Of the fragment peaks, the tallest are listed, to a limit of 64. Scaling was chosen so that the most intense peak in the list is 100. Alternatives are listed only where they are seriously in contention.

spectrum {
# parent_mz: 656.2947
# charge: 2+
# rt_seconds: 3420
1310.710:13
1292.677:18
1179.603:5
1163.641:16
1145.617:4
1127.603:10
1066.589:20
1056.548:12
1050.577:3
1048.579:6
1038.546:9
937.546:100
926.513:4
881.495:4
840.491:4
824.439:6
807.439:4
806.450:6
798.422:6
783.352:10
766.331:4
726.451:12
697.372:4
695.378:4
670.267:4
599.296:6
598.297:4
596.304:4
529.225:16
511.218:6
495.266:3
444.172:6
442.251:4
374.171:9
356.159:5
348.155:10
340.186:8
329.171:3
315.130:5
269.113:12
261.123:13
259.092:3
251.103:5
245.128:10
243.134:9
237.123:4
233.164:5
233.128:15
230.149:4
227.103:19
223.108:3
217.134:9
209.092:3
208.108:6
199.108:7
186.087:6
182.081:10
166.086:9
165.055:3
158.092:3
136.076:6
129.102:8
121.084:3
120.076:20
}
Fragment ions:
136.076 → immonium Y
158.092 → a2
182.081 → y1
186.087 → b2
251.103 → y2-H2O
269.113 → y2
315.130 → b3
444.172 → b4
511.218 → y4-H2O
529.225 → y4
670.267 → b6
766.331 → b7-NH3
783.352 → b7
Putative IDs:
* NAEEPEIPYSY, probability 0.99
Modifications: none
Theoretical neutral mass: 1310.5667 Da
Mass error: +6.2 ppm
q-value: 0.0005
Protein: Zinc finger protein Aiolos (IKZF3, Q9UKT9)
Residues: 79-89
Measured neutral mass: 1310.575 Da
Residues the ladder does not order: N1-A2, P5-E6, P8-Y9
Probable co-eluting peptide: FPEPNPRVIEL/2 at m/z 655.86, with b2 245.128, b3 374.171, y6 726.451, y7 840.491, y8 937.546, b9 1050.577, y9 1066.589, y10 1163.641

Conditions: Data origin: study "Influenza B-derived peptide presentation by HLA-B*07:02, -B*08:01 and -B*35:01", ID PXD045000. The sample was prepared from Homo sapiens. Sample conditions: strain: C1R.B*35:01; material: B-lymphoblastoid cells; genotype: transfected with HLA-B*35:01; treatment: uninfected; extract: HLA class I peptides immunopurified with W6/32 antibody; fraction: pool 7. These are peptides measured without any protease digest. The data come from Q Exactive.